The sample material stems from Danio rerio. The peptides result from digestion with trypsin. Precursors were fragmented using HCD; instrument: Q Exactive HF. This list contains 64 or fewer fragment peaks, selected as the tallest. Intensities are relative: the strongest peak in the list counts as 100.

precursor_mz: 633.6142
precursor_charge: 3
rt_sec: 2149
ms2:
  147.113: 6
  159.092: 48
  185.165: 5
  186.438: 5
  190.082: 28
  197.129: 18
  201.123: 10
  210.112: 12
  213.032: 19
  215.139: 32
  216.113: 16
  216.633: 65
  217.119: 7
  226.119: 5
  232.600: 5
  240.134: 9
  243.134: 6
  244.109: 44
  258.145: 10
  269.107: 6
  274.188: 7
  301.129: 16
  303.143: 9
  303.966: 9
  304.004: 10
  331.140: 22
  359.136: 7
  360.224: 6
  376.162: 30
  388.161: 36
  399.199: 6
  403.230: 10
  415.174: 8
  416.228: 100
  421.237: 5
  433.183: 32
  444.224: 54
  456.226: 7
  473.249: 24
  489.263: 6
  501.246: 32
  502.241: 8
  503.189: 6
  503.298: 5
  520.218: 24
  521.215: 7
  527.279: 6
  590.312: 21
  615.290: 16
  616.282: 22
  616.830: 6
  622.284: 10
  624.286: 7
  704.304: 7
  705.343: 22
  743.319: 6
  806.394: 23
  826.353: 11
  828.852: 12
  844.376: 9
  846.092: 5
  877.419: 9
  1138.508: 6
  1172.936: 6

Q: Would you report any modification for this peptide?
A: Yes, the following: carbamidomethylation on C8.

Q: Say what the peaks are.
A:
| m/z | ion |
|---|---|
| 147.113 | y1 +K |
| 360.224 | y3 +NV |
| 489.263 | y4 +E |
| 590.312 | y5 +T |
| 705.343 | y6 +D |
| 806.394 | y7 +T |
| 877.419 | y8 +A |
| 1138.508 | y10 +TC[+57.0215] |
| 828.852 | y14^2+ |
| 243.134 | b2 +EI |
| 743.319 | b6-H2O |
| 844.376 | b7-H2O |
| 215.139 | a2 |

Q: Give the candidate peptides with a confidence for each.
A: EIYSHMTC[+57.0215]ATDTENVK, very strong, 99%